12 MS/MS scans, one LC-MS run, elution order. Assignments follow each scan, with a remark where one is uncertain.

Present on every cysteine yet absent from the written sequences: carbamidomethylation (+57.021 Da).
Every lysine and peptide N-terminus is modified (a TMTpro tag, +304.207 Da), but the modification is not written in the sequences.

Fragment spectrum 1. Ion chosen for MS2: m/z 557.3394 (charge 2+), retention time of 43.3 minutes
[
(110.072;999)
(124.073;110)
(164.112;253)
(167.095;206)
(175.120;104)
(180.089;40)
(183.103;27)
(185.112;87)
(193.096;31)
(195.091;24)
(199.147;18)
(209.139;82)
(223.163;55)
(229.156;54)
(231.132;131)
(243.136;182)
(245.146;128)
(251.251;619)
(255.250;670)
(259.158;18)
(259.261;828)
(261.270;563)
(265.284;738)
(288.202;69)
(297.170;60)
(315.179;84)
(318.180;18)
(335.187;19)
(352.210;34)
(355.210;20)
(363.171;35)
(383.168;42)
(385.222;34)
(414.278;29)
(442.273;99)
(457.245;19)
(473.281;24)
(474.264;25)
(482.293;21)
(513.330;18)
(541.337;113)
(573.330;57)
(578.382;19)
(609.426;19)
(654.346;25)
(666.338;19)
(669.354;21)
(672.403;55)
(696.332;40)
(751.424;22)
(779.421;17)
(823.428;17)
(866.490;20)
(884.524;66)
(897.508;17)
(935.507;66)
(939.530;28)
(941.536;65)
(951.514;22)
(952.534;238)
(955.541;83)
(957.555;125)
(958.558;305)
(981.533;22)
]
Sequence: HVVGEIR, probability 0.98
Identified fragments:
175.120 → y1 +R
288.202 → y2 +I
474.264 → y4 +GE
573.330 → y5 +V
672.403 → y6 +V
442.273 → b1 +H
541.337 → b2 +V
457.245 → y4-NH3
414.278 → a1
110.072 → immonium H

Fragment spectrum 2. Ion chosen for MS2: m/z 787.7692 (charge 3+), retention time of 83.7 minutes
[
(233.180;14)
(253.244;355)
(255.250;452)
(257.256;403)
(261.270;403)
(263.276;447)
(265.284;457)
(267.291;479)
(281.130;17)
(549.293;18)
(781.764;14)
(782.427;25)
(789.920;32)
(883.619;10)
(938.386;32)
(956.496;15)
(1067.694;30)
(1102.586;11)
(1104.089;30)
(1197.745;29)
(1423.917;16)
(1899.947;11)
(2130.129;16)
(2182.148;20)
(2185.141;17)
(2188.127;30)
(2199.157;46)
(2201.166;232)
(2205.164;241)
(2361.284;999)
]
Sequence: DENCDLLEGQKK, probability 0.90
Identified fragments:
883.619 → y2 +KK
1197.745 → y5 +EGQ
1423.917 → y7 +LL
938.386 → b5
781.764 → precursor-H2O 3+
2361.284 → precursor

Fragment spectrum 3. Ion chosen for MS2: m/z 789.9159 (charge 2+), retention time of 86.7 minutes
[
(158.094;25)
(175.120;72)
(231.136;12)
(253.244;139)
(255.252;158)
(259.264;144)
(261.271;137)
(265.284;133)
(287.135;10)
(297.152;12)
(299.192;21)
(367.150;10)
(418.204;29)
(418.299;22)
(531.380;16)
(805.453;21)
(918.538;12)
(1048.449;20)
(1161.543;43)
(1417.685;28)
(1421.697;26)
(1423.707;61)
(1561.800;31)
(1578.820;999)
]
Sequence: IICNLQDNER, probability 0.90
Identified fragments:
175.120 → y1 +R
418.204 → y3 +NE
1048.449 → y8
1161.543 → y9 +I
418.299 → b1 +I
531.380 → b2 +I
805.453 → b4 +CN
918.538 → b5 +L
158.094 → y1-NH3
287.135 → y2-NH3
1578.820 → precursor

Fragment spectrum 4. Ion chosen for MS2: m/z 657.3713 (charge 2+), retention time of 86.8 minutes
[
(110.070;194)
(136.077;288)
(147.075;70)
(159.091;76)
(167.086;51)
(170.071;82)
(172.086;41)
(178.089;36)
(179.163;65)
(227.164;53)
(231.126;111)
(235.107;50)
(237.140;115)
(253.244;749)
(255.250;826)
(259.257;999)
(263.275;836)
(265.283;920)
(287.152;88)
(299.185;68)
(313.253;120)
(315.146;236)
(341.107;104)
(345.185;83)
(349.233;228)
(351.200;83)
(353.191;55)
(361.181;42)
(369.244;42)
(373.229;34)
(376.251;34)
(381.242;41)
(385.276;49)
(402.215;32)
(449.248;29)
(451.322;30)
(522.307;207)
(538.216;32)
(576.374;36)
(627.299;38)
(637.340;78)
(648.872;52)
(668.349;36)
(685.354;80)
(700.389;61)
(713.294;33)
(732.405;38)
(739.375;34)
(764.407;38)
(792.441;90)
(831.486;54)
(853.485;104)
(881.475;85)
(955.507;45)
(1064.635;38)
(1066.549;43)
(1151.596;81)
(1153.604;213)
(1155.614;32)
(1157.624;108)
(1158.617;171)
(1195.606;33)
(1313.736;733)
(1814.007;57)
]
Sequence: ASISEYALR, probability 0.90
Identified fragments:
522.307 → y4
376.251 → b1 +A
576.374 → b3 +SI
792.441 → b5 +SE
955.507 → b6 +Y
361.181 → y6-NH3 2+
648.872 → precursor-NH3 2+
1313.736 → precursor
136.077 → immonium Y

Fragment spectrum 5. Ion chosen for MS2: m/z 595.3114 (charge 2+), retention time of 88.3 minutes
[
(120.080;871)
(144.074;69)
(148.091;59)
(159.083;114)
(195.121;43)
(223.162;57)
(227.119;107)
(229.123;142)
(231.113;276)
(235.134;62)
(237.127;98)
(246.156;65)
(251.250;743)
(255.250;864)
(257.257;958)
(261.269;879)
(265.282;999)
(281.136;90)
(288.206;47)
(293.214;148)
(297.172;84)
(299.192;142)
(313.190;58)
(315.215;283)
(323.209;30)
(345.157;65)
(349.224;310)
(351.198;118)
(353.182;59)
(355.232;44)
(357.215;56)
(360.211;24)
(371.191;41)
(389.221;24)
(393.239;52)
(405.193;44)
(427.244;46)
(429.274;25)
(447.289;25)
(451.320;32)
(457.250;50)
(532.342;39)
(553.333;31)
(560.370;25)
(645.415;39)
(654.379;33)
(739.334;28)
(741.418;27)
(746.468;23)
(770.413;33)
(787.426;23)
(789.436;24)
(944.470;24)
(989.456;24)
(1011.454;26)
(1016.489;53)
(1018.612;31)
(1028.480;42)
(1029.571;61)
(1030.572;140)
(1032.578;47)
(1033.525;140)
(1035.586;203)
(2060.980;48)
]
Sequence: FTEFDAR, probability 0.80; else another sequence or form, probability 0.20
Identified fragments:
246.156 → y2 +AR
553.333 → b2 +FT
944.470 → b5 +EFD
654.379 → a3
120.080 → immonium F

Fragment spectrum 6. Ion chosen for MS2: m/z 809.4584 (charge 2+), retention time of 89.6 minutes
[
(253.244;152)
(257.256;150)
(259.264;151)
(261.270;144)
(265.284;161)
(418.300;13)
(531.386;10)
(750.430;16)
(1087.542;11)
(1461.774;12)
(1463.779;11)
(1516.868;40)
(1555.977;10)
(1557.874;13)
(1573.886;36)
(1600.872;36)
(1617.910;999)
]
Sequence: LIIENQETPRT, probability 0.60; else another sequence or form, probability 0.40
Identified fragments:
1087.542 → y9
418.300 → b1 +L
531.386 → b2 +I
1617.910 → precursor

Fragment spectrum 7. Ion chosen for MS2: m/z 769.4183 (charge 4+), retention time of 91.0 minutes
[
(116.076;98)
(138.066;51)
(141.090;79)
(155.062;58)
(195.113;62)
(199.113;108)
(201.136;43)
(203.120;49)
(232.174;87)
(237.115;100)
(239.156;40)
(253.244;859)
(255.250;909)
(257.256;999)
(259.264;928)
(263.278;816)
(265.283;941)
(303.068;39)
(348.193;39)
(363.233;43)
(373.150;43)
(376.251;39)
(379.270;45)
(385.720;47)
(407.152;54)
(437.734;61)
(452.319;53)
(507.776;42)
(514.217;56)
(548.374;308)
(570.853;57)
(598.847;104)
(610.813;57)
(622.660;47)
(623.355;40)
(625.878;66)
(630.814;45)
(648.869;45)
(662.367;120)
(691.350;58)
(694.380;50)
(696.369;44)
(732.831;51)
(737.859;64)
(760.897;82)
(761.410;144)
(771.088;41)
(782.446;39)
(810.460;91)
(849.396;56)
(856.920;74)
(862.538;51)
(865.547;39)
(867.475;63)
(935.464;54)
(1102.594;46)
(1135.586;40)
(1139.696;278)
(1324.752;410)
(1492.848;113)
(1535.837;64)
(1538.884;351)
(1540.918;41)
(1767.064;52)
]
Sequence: EASDKGQPVVFSQPESEEAK, probability 0.60; else another sequence or form, probability 0.40
Identified fragments:
867.475 → y5
598.847 → b6 2+
1324.752 → b7 +Q
810.460 → b10 2+ +PVV

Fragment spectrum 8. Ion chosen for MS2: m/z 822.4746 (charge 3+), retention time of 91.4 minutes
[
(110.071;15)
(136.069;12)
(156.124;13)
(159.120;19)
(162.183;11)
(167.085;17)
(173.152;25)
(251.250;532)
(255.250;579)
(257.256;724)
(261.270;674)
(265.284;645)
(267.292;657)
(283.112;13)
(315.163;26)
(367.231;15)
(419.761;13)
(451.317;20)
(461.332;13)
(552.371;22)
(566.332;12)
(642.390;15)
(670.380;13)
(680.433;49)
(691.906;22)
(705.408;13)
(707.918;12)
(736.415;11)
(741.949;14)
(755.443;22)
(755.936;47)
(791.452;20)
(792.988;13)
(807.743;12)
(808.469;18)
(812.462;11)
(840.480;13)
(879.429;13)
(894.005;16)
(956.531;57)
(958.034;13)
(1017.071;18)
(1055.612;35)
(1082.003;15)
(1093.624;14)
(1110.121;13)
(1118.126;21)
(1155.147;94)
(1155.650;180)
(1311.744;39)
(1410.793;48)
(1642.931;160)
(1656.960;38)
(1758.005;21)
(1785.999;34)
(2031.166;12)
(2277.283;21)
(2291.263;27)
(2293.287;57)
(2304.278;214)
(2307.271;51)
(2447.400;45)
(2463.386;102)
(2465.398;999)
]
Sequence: EAGTTDKVVFEQTK, probability 0.90
Identified fragments:
451.317 → y1 +K
552.371 → y2 +T
680.433 → y3 +Q
956.531 → y5 +FE
1055.612 → y6 +V
879.429 → b6
1311.744 → b7 +K
1410.793 → b8 +V
755.443 → b9 2+ +V
1656.960 → b10 +F
1785.999 → b11 +E
791.452 → y4-H2O
1758.005 → a11

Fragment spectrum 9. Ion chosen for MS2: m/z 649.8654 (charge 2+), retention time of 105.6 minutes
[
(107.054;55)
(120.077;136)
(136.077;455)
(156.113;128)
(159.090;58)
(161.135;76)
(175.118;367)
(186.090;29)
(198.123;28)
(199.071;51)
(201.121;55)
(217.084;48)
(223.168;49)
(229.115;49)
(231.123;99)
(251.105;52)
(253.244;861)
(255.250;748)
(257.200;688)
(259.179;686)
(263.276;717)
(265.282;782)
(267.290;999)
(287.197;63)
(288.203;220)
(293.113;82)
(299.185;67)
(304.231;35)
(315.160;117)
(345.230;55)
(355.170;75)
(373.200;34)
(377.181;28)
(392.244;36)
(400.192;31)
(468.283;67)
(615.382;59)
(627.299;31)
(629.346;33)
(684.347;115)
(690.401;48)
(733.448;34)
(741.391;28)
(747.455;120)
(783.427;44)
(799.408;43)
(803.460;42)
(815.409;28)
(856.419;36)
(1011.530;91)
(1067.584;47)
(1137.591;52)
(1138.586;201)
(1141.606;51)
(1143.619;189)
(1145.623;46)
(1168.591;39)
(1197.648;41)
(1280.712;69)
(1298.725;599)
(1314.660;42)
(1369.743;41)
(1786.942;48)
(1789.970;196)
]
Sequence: YSEVLDLR, probability 0.90
Identified fragments:
175.118 → y1 +R
288.203 → y2 +L
615.382 → y5 +VLD
468.283 → b1 +Y
684.347 → b3 +SE
783.427 → b4 +V
1011.530 → b6 +LD
299.185 → y5-H2O 2+
1298.725 → precursor
136.077 → immonium Y

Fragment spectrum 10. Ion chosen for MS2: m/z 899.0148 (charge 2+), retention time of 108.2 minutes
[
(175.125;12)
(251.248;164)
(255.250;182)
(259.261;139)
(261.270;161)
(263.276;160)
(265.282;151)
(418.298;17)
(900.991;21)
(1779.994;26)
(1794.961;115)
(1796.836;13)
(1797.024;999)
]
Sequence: LQEVLSENEK, probability 0.60; else another sequence or form, probability 0.40
Identified fragments:
418.298 → b1 +L
1797.024 → precursor

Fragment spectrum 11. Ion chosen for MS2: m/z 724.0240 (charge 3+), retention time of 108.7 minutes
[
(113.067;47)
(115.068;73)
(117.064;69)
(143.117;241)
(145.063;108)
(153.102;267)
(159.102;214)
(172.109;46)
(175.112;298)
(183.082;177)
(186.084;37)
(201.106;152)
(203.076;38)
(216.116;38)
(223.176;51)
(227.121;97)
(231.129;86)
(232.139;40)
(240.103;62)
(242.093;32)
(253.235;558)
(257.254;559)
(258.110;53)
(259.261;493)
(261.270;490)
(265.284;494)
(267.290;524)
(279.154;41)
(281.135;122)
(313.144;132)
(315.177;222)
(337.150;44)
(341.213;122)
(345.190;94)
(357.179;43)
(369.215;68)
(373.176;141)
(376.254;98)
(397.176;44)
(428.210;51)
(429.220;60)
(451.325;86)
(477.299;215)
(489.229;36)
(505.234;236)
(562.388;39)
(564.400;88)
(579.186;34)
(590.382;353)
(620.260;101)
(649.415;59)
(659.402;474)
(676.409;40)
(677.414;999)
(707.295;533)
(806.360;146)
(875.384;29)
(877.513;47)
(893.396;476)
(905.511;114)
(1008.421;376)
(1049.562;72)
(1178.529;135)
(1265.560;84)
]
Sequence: ATLSPMSGLDSVSDSGEGR, probability 0.99
Identified fragments:
232.139 → y2 +GR
505.234 → y5 +SGE
620.260 → y6 +D
707.295 → y7 +S
806.360 → y8 +V
893.396 → y9 +S
1008.421 → y10 +D
1178.529 → y12 +GL
1265.560 → y13 +S
376.254 → b1 +A
477.299 → b2 +T
590.382 → b3 +L
677.414 → b4 +S
905.511 → b6 +PM
1049.562 → b8 +SG
875.384 → y9-H2O
659.402 → b4-H2O
562.388 → a3
877.513 → a6

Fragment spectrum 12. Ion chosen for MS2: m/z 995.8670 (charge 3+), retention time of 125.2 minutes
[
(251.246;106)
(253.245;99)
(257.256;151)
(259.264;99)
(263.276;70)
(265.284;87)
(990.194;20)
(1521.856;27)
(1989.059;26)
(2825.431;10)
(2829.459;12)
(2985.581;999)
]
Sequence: QVQSLTCEVDALKGTNESLER, probability 0.60; else another sequence or form, probability 0.40
Identified fragments:
1521.856 → y11
990.194 → precursor-NH3 3+
2985.581 → precursor

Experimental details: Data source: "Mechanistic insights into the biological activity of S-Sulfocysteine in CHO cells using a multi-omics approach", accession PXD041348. The biological material was derived from Cricetulus griseus. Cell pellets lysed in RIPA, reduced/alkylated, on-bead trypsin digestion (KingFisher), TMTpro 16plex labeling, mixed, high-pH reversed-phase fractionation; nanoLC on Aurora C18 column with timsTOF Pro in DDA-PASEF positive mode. The sample: run type: fraction series; strain: CHO-K1 GS; material: cells; extract: tryptic peptides, high pH reversed-phase fraction; fraction: fraction 2. Digestion of the proteins employed trypsin. Spectrometer: timsTOF Pro.